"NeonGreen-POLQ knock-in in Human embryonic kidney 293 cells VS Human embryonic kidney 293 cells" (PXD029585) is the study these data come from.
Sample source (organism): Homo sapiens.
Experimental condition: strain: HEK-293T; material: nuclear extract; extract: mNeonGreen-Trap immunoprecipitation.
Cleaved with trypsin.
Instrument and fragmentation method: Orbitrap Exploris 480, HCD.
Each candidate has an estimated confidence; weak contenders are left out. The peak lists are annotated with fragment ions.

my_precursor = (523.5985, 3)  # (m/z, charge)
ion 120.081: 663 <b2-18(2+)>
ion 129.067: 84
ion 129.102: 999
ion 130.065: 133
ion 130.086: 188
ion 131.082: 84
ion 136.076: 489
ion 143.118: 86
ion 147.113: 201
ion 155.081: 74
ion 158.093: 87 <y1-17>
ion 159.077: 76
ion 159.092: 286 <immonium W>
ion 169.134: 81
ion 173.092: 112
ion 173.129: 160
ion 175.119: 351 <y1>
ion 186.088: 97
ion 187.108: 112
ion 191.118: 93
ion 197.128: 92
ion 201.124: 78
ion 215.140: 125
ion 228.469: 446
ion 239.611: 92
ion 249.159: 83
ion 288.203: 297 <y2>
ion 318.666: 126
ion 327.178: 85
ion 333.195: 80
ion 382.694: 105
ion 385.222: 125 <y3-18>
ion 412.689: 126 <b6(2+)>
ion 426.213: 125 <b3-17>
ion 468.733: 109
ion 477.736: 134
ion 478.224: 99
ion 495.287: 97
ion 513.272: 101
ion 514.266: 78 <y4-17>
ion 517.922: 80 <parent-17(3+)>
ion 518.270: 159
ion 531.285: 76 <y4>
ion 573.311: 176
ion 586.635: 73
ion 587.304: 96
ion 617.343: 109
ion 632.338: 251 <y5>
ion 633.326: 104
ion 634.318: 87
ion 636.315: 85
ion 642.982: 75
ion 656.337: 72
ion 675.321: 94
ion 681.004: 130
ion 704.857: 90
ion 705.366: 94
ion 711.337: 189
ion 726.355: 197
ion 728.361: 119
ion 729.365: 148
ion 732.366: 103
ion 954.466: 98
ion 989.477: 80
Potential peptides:
- KQWHEDITQDLR (almost certain, 99%)
PTMs: none; Elemental formula: C68H105N21O22; Backbone bonds with an ion: 5 of 11; Protein match: Histone acetyltransferase p300 (EP300, Q09472); Location: 569-580; Residues the ladder does not order: K1-D6, Q9-D10